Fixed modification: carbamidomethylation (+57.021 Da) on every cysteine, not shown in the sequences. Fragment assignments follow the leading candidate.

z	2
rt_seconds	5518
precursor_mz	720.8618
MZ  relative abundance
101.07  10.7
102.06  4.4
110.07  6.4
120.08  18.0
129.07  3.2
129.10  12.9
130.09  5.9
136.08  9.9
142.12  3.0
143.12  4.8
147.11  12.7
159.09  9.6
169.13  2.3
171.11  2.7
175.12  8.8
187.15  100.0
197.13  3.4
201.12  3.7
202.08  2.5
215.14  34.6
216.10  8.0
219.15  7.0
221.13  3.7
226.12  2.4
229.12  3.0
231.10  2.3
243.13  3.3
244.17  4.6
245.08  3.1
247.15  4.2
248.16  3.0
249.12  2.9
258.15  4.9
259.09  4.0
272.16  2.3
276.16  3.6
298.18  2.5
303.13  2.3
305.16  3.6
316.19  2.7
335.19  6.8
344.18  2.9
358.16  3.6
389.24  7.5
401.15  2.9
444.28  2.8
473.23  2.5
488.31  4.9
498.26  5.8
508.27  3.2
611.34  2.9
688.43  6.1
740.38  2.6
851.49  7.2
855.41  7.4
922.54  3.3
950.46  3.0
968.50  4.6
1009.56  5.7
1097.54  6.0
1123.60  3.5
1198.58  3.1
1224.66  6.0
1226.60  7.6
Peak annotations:
Imm-E: 102.06
y1-H2O: 129.10
y1-NH3: 130.09
Imm-Y: 136.08
y1: 147.11
a2: 187.15
b2-H2O: 197.13
int ID-CO: 201.12
b2: 215.14
int ID: 229.12
int EE-CO: 231.10
int LE: 243.13
int DE: 245.08
y2: 248.16
int EE: 259.09
a3: 316.19
y3: 335.19
b3: 344.18
int EID: 358.16
b4: 473.23
y4: 498.26
y5: 611.34
y6: 740.38
y7: 855.41
y8: 968.50
y9: 1097.54
y10: 1226.60
Peptide call: TLEEIDELYSTK
Confidence: 0.99
PTMs: none
Chemical formula: C63H101N13O25
Calculated monoisotopic mass: 1439.7032 Da
Precursor error: +4.1 ppm
Intensity explained: 59%
Cleavages seen: 10 of 11
Precursor neutral mass: 1439.709 Da
Termini: one end was not made by the enzyme
Order not shown by the fragments: T1-L2

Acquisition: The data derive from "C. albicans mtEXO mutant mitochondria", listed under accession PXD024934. Source species: Candida albicans. The sample: material: isolated mitochondria; extract: FASP trypsin digest. The protease used was trypsin. Mass spectrometer LTQ Orbitrap Elite, fragmentation HCD.